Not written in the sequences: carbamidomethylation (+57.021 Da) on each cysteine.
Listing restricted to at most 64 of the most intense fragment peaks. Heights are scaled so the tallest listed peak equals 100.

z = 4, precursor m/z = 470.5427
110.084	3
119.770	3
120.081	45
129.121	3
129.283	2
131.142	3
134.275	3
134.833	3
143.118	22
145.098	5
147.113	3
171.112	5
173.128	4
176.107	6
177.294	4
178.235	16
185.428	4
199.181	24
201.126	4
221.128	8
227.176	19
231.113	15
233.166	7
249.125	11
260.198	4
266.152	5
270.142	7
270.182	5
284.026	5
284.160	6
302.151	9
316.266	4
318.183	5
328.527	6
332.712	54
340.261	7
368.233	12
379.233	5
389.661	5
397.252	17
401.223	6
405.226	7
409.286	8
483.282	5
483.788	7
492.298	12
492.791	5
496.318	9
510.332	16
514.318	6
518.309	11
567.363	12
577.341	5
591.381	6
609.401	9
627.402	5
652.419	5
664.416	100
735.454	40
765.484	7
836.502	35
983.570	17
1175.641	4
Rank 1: LLLSTVVGLFTAPGLHLK
P(correct): 99%
Chemical formula: C90H151N21O22 | Calculated monoisotopic mass: 1878.1343 Da | Matched intensity: 74% | Stretches of unproven order: S4-V6, G8-L9, G14-L15
Peak annotations:
120.081  imm F
143.118  GL-CO internal
147.113  y1
171.112  GL internal
173.128  LS-CO internal
199.181  a2
201.126  LS internal
221.128  FT-CO internal
227.176  b2
231.113  FT-H2O internal
249.125  FT internal
260.198  y2
270.182  VGL internal
318.183  GLF internal
328.527  y9+++
332.712  y6++
340.261  b3
368.233  y7++
397.252  y3
405.226  PGLH internal
409.286  b4-H2O
483.282  y9-H2O++
518.309  PGLHL internal
567.363  y5
577.341  y11++
609.401  b6-H2O
627.402  b6
664.416  y6
735.454  y7
765.484  b8-H2O
836.502  y8
983.570  y9

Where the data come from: Protease used: trypsin. Tandem mass spectra were obtained on Orbitrap Fusion Lumos by means of HCD fragmentation.